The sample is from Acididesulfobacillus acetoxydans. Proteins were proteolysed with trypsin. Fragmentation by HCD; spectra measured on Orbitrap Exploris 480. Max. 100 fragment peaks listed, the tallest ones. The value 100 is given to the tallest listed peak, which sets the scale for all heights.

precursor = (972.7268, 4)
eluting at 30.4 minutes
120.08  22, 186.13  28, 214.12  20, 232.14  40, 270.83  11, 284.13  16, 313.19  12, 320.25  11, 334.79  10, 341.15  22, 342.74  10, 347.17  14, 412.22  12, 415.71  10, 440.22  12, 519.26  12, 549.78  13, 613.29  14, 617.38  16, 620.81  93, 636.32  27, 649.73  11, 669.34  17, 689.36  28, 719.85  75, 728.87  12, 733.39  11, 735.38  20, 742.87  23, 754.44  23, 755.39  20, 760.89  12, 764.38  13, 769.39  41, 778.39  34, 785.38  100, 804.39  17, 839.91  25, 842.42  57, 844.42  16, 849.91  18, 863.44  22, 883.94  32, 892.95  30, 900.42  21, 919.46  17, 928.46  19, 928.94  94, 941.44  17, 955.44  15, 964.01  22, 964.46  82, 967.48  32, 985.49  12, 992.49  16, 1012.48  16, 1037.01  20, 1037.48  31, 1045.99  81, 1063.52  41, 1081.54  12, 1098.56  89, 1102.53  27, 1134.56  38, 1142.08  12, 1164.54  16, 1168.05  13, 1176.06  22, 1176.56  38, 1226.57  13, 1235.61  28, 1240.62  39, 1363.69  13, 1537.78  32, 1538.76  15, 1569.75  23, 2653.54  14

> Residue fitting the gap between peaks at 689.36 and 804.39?
The gap is 115.03, which matches aspartate (D), residue mass 115.03.

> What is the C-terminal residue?
Arginine, written R.

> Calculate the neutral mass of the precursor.
3886.878 Da. Working: subtract the proton mass 1.00728 from the m/z, then multiply by 4.

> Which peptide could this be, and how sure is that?
NVVSGERQDLPADGVFIYAGTEPNAQFAHDGLTADGR (0.99)

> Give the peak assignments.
[(120.08, "Imm-F"), (186.13, "a2"), (214.12, "b2"), (232.14, "y2"), (284.13, "PAD internal"), (313.19, "b3"), (341.15, "EPN internal"), (347.17, "y3"), (440.22, "b5-NH3"), (519.26, "y5"), (549.78, "b10²⁺"), (689.36, "y7"), (719.85, "b14²⁺"), (769.39, "b15²⁺"), (785.38, "y15²⁺"), (804.39, "y8"), (849.91, "y16²⁺"), (900.42, "y17²⁺"), (928.94, "y18²⁺"), (941.44, "y9"), (955.44, "y19-H2O²⁺"), (964.46, "y19²⁺"), (1012.48, "y10"), (1037.48, "y20-NH3²⁺"), (1045.99, "y20²⁺"), (1081.54, "b10-NH3"), (1098.56, "b10"), (1102.53, "y21²⁺"), (1176.06, "y22²⁺"), (1176.56, "y22²⁺ isotope"), (1537.78, "b15"), (1569.75, "y15")]
Apparently also in the isolation window: RLYALHEQNDPFAQTAAEQVFENAR, 3+, precursor 973.48. Ions: b5 617.38, y5 636.32, y6 735.38, b6 754.44, y7 863.44, y9 1063.52, y10 1134.56, y11 1235.61, b10 1240.62